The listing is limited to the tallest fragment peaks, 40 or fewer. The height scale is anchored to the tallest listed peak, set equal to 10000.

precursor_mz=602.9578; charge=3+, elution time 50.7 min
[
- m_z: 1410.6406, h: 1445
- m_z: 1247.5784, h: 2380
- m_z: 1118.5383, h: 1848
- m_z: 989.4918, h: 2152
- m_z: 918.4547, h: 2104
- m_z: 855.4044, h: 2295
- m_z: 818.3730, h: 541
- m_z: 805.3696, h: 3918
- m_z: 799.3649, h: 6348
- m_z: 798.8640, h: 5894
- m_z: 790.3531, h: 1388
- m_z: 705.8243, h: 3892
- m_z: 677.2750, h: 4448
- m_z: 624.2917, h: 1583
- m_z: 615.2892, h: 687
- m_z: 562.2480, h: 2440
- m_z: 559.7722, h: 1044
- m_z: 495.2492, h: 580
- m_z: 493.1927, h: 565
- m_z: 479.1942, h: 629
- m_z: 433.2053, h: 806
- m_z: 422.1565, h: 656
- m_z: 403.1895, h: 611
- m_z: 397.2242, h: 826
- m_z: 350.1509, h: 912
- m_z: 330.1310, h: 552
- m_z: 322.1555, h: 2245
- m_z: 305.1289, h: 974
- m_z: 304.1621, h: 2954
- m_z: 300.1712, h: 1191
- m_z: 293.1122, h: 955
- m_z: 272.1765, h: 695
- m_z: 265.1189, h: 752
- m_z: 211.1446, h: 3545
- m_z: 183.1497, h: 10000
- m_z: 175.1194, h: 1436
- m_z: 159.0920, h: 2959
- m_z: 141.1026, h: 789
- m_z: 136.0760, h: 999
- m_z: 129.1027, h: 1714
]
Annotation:
- y1, 175.1194
- y2, 304.1621
- y3, 433.2053
- y4, 562.2480
- y5, 677.2750
- y6, 805.3696
- y6 2+, 403.1895
- y7, 918.4547
- y8, 989.4918
- y8 2+, 495.2492
- y9, 1118.5383
- y9 2+, 559.7722
- y10, 1247.5784
- y10 2+, 624.2917
- y11, 1410.6406
- y11 2+, 705.8243
- y12 2+, 798.8640
- y13 2+, 855.4044
- b2, 211.1446
- b3, 397.2242
- b6, 818.3730
- y10-H2O 2+, 615.2892
- y12-NH3 2+, 790.3531
- a2, 183.1497
- internal-YE-CO, 265.1189
- internal-LW-CO, 272.1765
- internal-YE, 293.1122
- internal-LW, 300.1712
- internal-WY-CO, 322.1555
- internal-EEA, 330.1310
- internal-WY, 350.1509
- internal-YEE, 422.1565
- internal-WYE, 479.1942
- internal-YEEA, 493.1927
- imm Y, 136.0760
- imm W, 159.0920
- y12 2+ M+1, 799.3649
ID: PLWYEEALKDEEER [firm, 99%]
Modified residues: none | Molecular formula: C81H119N19O28 | Theoretical neutral mass: 1805.8472 Da | Precursor error: +2.4 ppm | Bond coverage: 13 of 13 | Taxon: Homo sapiens | Neutral mass: 1805.852 Da

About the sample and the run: The sample comes from Homo sapiens. Ions fragmented via HCD.